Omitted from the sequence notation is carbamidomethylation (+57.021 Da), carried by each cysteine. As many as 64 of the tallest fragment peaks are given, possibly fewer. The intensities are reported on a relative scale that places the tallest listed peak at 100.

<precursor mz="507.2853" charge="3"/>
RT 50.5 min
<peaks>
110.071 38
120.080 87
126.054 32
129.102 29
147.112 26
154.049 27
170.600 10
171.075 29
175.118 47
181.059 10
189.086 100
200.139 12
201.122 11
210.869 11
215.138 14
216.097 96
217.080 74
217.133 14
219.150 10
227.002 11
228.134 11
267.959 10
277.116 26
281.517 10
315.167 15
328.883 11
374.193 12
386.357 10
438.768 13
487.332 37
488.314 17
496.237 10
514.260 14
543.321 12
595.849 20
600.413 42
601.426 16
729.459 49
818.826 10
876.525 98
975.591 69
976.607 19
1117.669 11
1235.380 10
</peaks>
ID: SEISQVFEIALKR (prob. 99%)
PTMs: none
Calculated monoisotopic mass: 1518.8406 Da
Precursor error: -4.3 ppm
Cleavages seen: 8 of 12
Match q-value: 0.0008
Protein match: Double-stranded RNA-binding protein Staufen homolog 1 (STAU1, O95793)
Position in protein: 184-196
Taxon: Homo sapiens
Measured neutral mass: 1518.834 Da
Order not shown by the fragments: S1-E2, S4-Q5, A10-K12
Interpreted peaks:
120.08,imm(F)
175.12,y1
189.09,a2
200.14,y3-NH3^2
201.12,internal-IS
216.10,internal-SQ
217.08,b2
228.13,internal-QV
277.12,internal-FE
315.17,internal-SQV
438.77,y7^2
487.33,y4
543.32,y9-H2O^2
595.85,y10^2
600.41,y5
729.46,y6
876.53,y7
975.59,y8

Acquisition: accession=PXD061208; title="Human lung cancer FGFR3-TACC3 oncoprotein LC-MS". The sample comes from Homo sapiens. Conditions of this sample: strain: A549; material: cell lysate immunoprecipitate; extract: anti-FLAG immunoprecipitation. Protein cleavage by trypsin. Precursors were fragmented using HCD; instrument: Orbitrap Exploris 480.